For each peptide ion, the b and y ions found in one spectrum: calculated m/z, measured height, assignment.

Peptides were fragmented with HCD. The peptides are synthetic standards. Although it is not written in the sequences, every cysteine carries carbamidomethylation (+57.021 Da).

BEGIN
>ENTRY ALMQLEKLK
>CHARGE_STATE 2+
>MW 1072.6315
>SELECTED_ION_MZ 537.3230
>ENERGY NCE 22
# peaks
    [147.11,18] "y1"
    [185.13,33] "b2"
    [260.20,8] "y2"
    [316.17,7] "b3"
    [379.74,3] "y6^2+"
    [388.29,15] "y3"
    [444.23,7] "b4"
    [445.26,100] "y7^2+"
    [501.80,21] "y8^2+"
    [517.33,14] "y4"
    [557.31,6] "b5"
    [630.42,24] "y5"
    [686.35,10] "b6"
    [758.48,35] "y6"
    [814.45,5] "b7"
    [889.52,60] "y7"
    [927.53,22] "b8"
END

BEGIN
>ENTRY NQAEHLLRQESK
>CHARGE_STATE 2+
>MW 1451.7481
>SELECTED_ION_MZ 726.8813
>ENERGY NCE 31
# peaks
    [147.11,28] "y1"
    [234.14,55] "y2"
    [243.11,100] "b2"
    [314.15,50] "b3"
    [363.19,9] "y3"
    [443.19,26] "b4"
    [491.25,13] "y4"
    [505.79,20] "y8^2+"
    [545.79,15] "b9^2+"
    [570.31,17] "y9^2+"
    [580.25,37] "b5"
    [605.83,64] "y10^2+"
    [610.31,77] "b10^2+"
    [647.35,53] "y5"
    [653.83,70] "b11^2+"
    [669.86,22] "y11^2+"
    [693.33,42] "b6"
    [760.43,65] "y6"
    [806.42,24] "b7"
    [873.52,59] "y7"
    [962.52,21] "b8"
    [1010.57,88] "y8"
    [1090.58,10] "b9"
    [1139.62,37] "y9"
    [1210.65,59] "y10"
    [1219.62,35] "b10"
    [1306.65,8] "b11"
END

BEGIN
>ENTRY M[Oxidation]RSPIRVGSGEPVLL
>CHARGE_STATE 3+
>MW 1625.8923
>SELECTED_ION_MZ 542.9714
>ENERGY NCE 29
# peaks
    [132.10,11] "y1"
    [245.19,17] "y2"
    [304.14,1] "b2"
    [379.21,1] "b6^2+"
    [391.18,1] "b3"
    [441.31,1] "y4"
    [457.26,1] "b8^2+"
    [500.77,1] "b9^2+"
    [529.28,2] "b10^2+"
    [593.80,43] "b11^2+"
    [642.33,7] "b12^2+"
    [691.86,100] "b13^2+"
    [748.41,29] "b14^2+"
    [757.41,1] "b6"
END

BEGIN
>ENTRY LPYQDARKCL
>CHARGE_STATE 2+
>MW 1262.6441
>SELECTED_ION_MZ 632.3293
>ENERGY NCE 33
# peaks
    [211.14,13] "b2"
    [292.13,7] "y2"
    [374.21,3] "b3"
    [420.23,2] "y3"
    [445.73,6] "y7^2+"
    [502.27,2] "b4"
    [527.26,21] "y8^2+"
    [566.78,5] "b9^2+"
    [575.79,100] "y9^2+"
    [617.29,3] "b5"
    [647.37,22] "y5"
    [762.39,27] "y6"
    [844.43,2] "b7"
    [890.45,40] "y7"
    [972.53,2] "b8"
    [1053.51,52] "y8"
    [1150.57,12] "y9"
END